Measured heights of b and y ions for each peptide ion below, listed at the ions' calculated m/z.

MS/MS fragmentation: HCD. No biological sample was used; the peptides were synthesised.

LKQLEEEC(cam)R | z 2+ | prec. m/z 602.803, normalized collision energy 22
175.1190 4 y1
242.1863 77 b2
335.1496 20 y2
370.2449 30 b3
464.1922 11 y3
482.2137 9 y7(2+)
483.3289 13 b4
546.2611 44 y8(2+)
593.2348 28 y4
612.3715 17 b5
722.2774 29 y5
741.4141 6 b6
835.3615 44 y6
870.4567 11 b7
963.4200 100 y7
1030.4874 2 b8

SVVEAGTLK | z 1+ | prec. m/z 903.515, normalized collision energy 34
147.1128 22 y1
187.1077 49 b2
260.1969 28 y2
286.1761 43 b3
361.2445 36 y3
415.2187 45 b4
418.2660 81 y4
486.2558 22 b5
489.3031 100 y5
543.2773 11 b6
618.3457 57 y6
644.3250 19 b7
717.4141 42 y7
757.4091 5 b8
816.4825 2 y8

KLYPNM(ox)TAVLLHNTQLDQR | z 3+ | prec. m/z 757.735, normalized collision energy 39
175.1190 19 y1
242.1863 6 b2
303.1775 100 y2
405.2496 10 b3
418.2045 4 y3
506.2520 9 y8(2+)
531.2885 4 y4
562.7940 2 y9(2+)
616.3453 3 b5
619.3360 1 y10(2+)
659.3471 5 y5
699.3841 1 b12(2+)
704.3888 2 y12(2+)
760.3948 13 y6
874.4377 31 y7
935.4655 5 b8
1011.4966 26 y8
1034.5339 5 b9
1124.5807 13 y9
1147.6180 2 b10
1237.6648 13 y10
1336.7332 4 y11
1407.7703 1 y12
1508.8180 2 y13

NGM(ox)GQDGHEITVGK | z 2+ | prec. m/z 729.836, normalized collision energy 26
147.1128 11 y1
204.1343 100 y2
303.2027 31 y3
319.1071 11 b3
404.2504 71 y4
517.3344 25 y5
570.7858 8 y11(2+)
644.3035 58 y12(2+)
646.3770 10 y6
672.8143 40 y13(2+)
813.2944 22 b8
840.4574 42 y8
942.3370 22 b9
955.4843 30 y9
1055.4211 55 b10
1140.5643 58 y11
1156.4688 28 b11
1255.5372 39 b12
1312.5586 7 b13

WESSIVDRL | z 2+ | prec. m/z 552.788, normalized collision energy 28
132.1019 1 y1
288.2030 6 y2
308.1949 1 y5(2+)
316.1292 33 b2
395.2269 1 y7(2+)
403.1612 5 b3
403.2299 8 y3
487.2405 1 b8(2+)
490.1932 1 b4
502.2984 25 y4
603.2773 1 b5
615.3824 11 y5
702.4145 20 y6
789.4465 100 y7
918.4891 24 y8

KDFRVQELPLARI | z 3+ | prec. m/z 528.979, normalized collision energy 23
132.1019 3 y1
244.1292 4 b2
285.1921 37 y5(2+)
341.7342 4 y6(2+)
359.2401 3 y3
387.7165 3 b6(2+)
452.2378 14 b7(2+)
472.3242 5 y4
508.7798 87 b8(2+)
557.3062 2 b9(2+)
569.3770 92 y5
597.8695 2 y10(2+)
613.8482 2 b10(2+)
671.4037 29 y11(2+)
682.4610 4 y6
728.9172 100 y12(2+)
774.4257 1 b6
811.5036 2 y7
903.4683 3 b7
1016.5524 6 b8

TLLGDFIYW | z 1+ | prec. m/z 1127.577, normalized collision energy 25
205.0972 2 y1
215.1390 9 b2
328.2231 7 b3
368.1605 24 y2
385.2445 2 b4
481.2445 3 y3
500.2715 27 b5
628.3130 5 y4
647.3399 100 b6
760.4240 72 b7
800.3614 2 y6
913.4454 10 y7
923.4873 29 b8